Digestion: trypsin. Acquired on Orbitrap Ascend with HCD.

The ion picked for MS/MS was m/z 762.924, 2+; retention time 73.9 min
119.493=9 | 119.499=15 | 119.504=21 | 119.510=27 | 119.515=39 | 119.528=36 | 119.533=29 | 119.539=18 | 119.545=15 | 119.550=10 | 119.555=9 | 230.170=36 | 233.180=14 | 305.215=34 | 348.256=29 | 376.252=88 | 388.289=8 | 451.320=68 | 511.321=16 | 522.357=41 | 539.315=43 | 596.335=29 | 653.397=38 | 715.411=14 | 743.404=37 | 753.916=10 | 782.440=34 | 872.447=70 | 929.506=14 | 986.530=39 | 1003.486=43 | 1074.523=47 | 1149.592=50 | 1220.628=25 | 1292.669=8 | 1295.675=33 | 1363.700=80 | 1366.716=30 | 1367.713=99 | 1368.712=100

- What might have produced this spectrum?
  - [+304.2071]-AYGFEMAK[+304.2071] (0.99)

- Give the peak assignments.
  451.32: y1 +K[+304.2071]
522.36: y2 +A
653.40: y3 +M
782.44: y4 +E
929.51: y5 +F
986.53: y6 +G
1149.59: y7 +Y
376.25: b1 +[+304.2071]-A
539.32: b2 +Y
596.34: b3 +G
743.40: b4 +F
872.45: b5 +E
1003.49: b6 +M
1074.52: b7 +A
348.26: a1
511.32: a2
715.41: a4
753.92: p-H2O^2+
305.22: whole tag

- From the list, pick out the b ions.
  b1, b2, b3, b4, b5, b6 and b7.

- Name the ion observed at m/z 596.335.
  mz=596.335; ion=b3; description=the first 3 residues (AYG), charge 1+

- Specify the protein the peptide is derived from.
  Versican core protein (VCAN, P13611), residues 2405 to 2412.

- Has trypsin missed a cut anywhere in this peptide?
  Count: 0.